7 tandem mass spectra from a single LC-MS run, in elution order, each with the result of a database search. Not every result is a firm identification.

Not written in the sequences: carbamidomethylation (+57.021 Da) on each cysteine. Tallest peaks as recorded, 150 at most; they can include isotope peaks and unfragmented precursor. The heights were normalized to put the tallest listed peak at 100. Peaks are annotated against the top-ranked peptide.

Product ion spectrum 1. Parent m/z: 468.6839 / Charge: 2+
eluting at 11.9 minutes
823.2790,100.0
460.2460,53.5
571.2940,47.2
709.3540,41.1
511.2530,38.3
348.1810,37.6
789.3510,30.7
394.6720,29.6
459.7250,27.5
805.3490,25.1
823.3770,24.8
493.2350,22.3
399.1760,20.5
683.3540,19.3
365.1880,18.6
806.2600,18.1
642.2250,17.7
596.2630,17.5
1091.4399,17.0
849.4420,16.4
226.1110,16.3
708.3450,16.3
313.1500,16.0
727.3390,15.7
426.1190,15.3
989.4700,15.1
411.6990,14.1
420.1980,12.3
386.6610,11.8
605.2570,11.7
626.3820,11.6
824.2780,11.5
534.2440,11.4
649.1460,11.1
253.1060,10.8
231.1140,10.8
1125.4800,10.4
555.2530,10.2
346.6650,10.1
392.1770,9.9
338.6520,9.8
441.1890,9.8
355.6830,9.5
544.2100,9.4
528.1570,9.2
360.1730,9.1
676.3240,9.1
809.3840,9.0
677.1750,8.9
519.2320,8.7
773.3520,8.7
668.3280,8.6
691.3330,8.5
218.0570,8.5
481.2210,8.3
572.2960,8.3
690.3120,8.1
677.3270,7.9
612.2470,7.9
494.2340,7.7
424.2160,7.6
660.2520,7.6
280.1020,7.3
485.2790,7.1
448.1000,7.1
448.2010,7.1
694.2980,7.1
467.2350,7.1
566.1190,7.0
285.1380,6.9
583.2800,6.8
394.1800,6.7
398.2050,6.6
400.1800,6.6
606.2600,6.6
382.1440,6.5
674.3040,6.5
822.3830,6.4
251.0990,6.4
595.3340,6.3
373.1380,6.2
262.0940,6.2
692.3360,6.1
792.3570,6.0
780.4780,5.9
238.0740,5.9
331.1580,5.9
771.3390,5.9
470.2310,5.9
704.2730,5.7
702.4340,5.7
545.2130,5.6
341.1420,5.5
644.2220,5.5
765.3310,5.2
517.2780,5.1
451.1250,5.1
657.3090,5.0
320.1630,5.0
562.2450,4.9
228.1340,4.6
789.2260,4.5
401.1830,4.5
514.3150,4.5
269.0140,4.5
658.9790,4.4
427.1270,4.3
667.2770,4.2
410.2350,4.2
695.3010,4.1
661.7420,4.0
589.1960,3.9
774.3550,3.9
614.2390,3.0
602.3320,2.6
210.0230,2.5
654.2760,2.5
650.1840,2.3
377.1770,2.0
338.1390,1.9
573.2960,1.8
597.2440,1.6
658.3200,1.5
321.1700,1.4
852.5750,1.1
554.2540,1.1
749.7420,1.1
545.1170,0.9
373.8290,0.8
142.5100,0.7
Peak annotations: no ion series assigned
Best candidate: not identified

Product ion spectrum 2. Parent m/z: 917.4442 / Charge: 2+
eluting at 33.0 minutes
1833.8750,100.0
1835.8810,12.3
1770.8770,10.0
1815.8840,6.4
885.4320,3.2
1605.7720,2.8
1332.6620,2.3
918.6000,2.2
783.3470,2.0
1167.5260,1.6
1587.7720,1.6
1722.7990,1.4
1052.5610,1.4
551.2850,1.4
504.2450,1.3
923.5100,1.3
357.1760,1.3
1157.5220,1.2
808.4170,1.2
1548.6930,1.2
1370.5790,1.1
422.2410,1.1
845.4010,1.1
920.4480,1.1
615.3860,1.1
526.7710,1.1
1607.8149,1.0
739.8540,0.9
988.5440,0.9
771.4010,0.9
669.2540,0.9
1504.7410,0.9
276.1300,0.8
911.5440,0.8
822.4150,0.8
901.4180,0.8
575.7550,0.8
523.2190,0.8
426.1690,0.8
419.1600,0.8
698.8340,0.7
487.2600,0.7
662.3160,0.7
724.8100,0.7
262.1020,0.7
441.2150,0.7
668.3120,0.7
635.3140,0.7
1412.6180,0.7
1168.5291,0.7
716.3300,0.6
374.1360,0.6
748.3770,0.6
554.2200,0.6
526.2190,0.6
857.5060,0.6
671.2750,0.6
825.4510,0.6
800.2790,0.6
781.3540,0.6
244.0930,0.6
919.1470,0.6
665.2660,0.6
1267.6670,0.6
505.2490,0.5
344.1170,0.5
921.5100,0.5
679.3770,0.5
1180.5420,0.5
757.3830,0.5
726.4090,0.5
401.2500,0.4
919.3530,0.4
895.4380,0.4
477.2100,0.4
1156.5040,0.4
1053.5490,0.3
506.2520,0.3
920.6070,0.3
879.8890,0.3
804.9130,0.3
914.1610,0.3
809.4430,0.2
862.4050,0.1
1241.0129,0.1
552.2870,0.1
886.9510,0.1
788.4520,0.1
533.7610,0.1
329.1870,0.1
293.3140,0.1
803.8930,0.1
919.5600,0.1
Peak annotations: 422.2410 -> y3 +M[Oxidation]KK, 551.2850 -> y4 +E, 679.3770 -> y5 +K, 808.4170 -> y6 +E, 921.5100 -> y7 +I, 1052.5610 -> y8 +M, 526.7710 -> y8^2, 1605.7720 -> y12, 357.1760 -> b3 +IDQ, 504.2450 -> b4 +F, 1412.6180 -> b11, 857.5060 -> y7-CH4SO, 988.5440 -> y8-CH4SO, 1587.7720 -> y12-H2O, 329.1870 -> a3, 1833.8750 -> precursor, 505.2490 -> b4 isotope, 506.2520 -> b4 2nd isotope, 552.2870 -> y4 isotope
Best candidate: IDQFYDMIEKEM[Oxidation]KK - very likely, 90%

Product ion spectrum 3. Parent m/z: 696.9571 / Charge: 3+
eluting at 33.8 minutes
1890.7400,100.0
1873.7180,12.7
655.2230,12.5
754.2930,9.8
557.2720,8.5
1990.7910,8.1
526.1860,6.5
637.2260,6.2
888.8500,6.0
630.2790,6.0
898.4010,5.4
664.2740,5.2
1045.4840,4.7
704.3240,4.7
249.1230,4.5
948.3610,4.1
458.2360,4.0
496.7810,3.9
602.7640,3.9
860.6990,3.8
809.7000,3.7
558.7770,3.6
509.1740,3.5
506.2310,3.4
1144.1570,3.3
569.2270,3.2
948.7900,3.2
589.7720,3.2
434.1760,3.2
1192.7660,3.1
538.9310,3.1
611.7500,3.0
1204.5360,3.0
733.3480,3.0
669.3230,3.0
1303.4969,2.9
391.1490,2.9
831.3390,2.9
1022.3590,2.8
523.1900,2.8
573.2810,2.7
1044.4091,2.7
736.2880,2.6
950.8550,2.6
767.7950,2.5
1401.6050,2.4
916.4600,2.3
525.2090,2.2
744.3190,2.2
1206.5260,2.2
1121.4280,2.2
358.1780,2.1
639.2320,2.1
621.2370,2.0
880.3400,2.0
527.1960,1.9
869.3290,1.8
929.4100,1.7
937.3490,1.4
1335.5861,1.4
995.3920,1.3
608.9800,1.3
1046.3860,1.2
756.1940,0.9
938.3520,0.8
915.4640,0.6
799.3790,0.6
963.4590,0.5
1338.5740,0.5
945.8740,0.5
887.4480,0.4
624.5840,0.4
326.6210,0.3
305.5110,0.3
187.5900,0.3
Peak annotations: no ion series assigned
Best candidate: no reliable match

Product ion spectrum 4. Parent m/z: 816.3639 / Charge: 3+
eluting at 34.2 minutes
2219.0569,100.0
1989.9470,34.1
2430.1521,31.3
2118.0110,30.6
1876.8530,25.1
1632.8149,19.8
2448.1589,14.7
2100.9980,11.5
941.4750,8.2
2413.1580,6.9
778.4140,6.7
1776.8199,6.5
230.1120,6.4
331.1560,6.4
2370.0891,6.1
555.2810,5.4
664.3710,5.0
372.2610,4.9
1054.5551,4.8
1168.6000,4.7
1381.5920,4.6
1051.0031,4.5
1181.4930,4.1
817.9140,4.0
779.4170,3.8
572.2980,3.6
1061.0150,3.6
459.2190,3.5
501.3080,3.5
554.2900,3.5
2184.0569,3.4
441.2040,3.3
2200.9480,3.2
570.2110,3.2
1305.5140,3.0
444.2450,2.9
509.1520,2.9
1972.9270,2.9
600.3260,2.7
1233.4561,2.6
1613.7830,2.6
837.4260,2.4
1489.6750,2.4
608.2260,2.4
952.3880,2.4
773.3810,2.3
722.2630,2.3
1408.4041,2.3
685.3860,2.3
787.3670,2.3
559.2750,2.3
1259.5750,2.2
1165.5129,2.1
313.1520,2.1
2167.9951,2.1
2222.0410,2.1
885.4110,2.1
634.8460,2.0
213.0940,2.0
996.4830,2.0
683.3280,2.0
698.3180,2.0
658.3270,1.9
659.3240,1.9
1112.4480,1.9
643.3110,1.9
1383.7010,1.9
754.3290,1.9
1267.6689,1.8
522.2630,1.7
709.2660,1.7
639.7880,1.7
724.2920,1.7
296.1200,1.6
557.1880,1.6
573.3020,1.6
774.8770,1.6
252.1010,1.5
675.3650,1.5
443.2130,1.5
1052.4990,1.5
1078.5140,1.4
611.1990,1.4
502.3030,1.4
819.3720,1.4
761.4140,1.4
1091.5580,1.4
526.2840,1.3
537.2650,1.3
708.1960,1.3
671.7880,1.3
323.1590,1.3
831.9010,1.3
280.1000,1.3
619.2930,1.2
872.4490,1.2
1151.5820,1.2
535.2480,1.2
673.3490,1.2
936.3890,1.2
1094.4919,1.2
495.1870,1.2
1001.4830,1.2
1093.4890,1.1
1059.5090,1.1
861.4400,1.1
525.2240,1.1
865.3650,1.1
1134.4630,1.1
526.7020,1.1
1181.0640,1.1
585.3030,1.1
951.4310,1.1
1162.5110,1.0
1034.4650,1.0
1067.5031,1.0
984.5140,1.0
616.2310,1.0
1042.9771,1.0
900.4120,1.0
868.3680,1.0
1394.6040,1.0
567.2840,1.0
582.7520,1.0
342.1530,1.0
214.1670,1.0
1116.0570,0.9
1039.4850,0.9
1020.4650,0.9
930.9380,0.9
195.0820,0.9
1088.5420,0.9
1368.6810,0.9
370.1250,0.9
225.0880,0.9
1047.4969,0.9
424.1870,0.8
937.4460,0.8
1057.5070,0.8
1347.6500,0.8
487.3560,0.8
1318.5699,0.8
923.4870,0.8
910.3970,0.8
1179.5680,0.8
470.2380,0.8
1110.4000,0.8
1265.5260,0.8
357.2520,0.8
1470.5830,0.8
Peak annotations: no ion series assigned
Best candidate: no peptide assigned
Some peaks fit a peptide that may have been co-isolated: TQTQLTDDYDVNLYNYEKPK (3+), giving 230.1120 -> b2, 372.2610 -> y3, 459.2190 -> b4, 664.3710 -> y5, 673.3490 -> b6, 778.4140 -> y6, 941.4750 -> y7, 1054.5551 -> y8, 1168.6000 -> y9, 1181.4930 -> b10, 1267.6689 -> y10, 1394.6040 -> b12, 1876.8530 -> y15, 1989.9470 -> y16, 2118.0110 -> y17, 2219.0569 -> y18

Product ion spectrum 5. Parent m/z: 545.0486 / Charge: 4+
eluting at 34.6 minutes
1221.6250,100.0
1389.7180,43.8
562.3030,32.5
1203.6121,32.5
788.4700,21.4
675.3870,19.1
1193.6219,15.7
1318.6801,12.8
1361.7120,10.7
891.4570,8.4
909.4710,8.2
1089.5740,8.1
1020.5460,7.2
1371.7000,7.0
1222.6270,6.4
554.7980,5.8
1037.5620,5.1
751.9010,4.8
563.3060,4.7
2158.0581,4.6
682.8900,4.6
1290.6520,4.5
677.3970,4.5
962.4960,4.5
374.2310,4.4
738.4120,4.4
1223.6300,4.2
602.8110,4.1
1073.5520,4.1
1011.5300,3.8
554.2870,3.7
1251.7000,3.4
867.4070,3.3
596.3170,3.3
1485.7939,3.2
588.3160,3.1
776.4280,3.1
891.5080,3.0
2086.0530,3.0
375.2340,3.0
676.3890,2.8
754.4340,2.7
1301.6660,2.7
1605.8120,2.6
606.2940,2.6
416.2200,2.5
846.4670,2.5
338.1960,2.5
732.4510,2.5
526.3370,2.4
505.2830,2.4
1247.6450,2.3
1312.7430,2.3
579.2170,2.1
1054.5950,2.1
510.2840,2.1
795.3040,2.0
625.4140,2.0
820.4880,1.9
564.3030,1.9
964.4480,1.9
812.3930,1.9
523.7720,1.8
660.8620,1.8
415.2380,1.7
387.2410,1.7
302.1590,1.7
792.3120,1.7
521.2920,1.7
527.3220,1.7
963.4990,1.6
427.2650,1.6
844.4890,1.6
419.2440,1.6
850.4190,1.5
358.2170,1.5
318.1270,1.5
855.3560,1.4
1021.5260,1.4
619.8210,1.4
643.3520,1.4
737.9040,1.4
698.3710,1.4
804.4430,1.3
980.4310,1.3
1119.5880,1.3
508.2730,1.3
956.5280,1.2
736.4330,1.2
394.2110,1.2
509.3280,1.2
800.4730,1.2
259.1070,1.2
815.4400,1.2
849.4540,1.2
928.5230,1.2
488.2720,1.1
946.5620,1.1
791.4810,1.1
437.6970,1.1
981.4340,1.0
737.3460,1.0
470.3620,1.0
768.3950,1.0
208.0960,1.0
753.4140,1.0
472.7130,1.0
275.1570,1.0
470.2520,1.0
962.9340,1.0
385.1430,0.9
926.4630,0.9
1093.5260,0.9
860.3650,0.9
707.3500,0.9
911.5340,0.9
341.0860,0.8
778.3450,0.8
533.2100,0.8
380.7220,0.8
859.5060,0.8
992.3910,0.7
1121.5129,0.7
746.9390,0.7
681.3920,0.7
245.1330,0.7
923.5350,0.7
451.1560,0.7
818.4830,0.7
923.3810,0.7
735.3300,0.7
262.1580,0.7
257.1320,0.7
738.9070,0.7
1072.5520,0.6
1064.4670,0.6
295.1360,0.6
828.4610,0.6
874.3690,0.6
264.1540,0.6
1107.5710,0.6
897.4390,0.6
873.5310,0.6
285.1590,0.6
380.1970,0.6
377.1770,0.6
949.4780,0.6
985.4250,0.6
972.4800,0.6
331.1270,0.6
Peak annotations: 505.2830 -> y4, 562.3030 -> y5 +G, 675.3870 -> y6 +L, 338.1960 -> y6^2, 788.4700 -> y7 +I, 859.5060 -> y8 +A, 427.2650 -> b4, 526.3370 -> b5 +V, 625.4140 -> b6 +V, 754.4340 -> b7 +E, 891.5080 -> b8 +H, 1020.5460 -> b9 +E, 1107.5710 -> b10 +S, 554.2870 -> b10^2, 1221.6250 -> b11 +N, 1318.6801 -> b12 +P, 1389.7180 -> b13 +A, 751.9010 -> b14^2 +I, 736.4330 -> b7-H2O, 1089.5740 -> b10-H2O, 1203.6121 -> b11-H2O, 602.8110 -> b11-NH3^2, 1301.6660 -> b12-NH3, 1371.7000 -> b13-H2O, 1485.7939 -> b14-NH3, 1193.6219 -> a11, 1361.7120 -> a13, 245.1330 -> int(MI), 285.1590 -> int(GQV), 331.1270 -> int(ESN), 415.2380 -> int(ILGM), 563.3060 -> y5 isotope, 676.3890 -> y6 isotope, 1222.6270 -> b11 isotope, 1223.6300 -> b11 2nd isotope
Best candidate: KLGQVVEHESNPAILGMINK - near certain, 99%

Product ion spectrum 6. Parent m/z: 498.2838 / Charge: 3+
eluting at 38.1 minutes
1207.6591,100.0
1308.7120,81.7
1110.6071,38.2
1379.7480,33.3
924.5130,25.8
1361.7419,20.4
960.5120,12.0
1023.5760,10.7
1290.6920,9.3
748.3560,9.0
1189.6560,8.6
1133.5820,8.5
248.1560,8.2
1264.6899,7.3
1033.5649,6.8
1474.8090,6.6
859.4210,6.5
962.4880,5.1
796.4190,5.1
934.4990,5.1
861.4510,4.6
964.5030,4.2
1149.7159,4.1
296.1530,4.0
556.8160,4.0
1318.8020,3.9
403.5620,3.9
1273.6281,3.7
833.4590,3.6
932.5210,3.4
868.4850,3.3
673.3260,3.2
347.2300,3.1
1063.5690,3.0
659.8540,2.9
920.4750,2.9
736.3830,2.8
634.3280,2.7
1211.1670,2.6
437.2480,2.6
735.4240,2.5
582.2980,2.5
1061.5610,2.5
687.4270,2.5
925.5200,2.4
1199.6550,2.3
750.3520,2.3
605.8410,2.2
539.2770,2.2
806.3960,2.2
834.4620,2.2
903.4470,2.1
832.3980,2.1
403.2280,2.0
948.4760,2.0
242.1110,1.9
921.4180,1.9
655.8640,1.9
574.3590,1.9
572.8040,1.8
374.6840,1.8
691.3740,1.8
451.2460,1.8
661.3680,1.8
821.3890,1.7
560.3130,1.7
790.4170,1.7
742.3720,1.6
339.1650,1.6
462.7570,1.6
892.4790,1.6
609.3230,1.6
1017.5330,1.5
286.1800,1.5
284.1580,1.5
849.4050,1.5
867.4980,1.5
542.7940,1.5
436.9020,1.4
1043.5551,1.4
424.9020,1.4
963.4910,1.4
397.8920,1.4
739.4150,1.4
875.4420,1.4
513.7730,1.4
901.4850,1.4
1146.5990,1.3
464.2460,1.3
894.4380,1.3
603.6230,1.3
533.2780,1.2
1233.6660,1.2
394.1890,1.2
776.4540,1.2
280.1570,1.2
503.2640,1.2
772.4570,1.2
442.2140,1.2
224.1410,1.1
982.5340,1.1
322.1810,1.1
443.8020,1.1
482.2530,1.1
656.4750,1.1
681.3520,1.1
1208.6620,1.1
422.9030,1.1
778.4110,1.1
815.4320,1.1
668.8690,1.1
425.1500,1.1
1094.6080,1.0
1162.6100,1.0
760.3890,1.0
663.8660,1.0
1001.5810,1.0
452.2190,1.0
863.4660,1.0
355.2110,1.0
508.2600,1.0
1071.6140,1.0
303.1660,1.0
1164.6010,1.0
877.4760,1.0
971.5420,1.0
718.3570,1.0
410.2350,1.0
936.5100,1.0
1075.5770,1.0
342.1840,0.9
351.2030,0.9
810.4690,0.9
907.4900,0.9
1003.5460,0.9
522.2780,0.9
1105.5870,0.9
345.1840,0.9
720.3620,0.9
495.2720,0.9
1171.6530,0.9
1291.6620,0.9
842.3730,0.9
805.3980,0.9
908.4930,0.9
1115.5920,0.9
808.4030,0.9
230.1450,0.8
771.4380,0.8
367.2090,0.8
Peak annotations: no ion series assigned
Best candidate: none found

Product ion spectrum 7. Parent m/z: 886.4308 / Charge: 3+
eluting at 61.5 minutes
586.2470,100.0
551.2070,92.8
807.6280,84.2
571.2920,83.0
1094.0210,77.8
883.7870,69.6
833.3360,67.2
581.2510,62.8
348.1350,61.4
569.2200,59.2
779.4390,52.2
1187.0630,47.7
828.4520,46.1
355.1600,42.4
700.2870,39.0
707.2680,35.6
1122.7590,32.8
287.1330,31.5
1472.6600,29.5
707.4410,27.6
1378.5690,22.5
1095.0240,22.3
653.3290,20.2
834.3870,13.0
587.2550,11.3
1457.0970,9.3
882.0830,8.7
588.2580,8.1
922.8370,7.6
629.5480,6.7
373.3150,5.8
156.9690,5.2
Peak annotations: 779.4390 -> y7, 1094.0210 -> y19^2, 586.2470 -> b6, 569.2200 -> b6-NH3, 587.2550 -> b6 isotope, 588.2580 -> b6 2nd isotope
Best candidate: LGDNADMAMIELVDFNELYNGGKK - toss-up, 60%

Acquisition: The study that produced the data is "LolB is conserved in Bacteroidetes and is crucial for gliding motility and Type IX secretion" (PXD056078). Species: Flavobacterium johnsoniae. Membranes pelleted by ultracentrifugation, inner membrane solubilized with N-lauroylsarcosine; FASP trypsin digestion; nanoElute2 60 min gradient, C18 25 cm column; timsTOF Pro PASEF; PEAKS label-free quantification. The digesting enzyme was trypsin. The instrument was timsTOF Pro.